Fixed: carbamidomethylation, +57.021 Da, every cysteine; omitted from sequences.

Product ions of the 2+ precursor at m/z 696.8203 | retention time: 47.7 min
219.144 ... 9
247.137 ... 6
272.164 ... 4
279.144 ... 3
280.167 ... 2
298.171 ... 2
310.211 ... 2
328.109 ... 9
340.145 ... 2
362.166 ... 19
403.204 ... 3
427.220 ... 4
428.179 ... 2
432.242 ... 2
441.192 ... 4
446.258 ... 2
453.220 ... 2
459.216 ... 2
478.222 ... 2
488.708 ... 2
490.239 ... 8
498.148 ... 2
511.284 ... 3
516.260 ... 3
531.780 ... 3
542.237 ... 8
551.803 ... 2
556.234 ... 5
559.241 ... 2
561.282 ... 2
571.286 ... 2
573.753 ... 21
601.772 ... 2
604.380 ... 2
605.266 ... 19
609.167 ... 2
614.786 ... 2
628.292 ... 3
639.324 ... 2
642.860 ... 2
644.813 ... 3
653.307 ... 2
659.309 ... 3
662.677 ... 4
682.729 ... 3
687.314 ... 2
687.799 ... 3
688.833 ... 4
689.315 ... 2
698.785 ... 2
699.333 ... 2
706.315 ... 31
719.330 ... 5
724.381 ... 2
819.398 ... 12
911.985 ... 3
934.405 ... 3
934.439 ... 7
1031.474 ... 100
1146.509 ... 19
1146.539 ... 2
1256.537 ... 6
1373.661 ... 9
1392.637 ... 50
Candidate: FVDPDLTDSMPR
Probability correct: 99%
Mass error: -9.4 ppm
Matched intensity: 71%
Backbone bonds with an ion: 8 of 11
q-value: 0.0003
Ions assigned: 403.20 -> y3+; 490.24 -> y4+; 605.27 -> y5+; 706.32 -> y6+; 819.40 -> y7+; 1031.47 -> y9+; 1146.51 -> y10+; 573.75 -> y10++; 247.14 -> b2+; 362.17 -> b3+; 459.22 -> b4+; 556.23 -> b5-H2O+; 219.14 -> a2+; 1392.64 -> prec+; 328.11 -> int(DPD); 441.19 -> int(DPDL); 542.24 -> int(PDLTD)

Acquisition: The digesting enzyme was trypsin.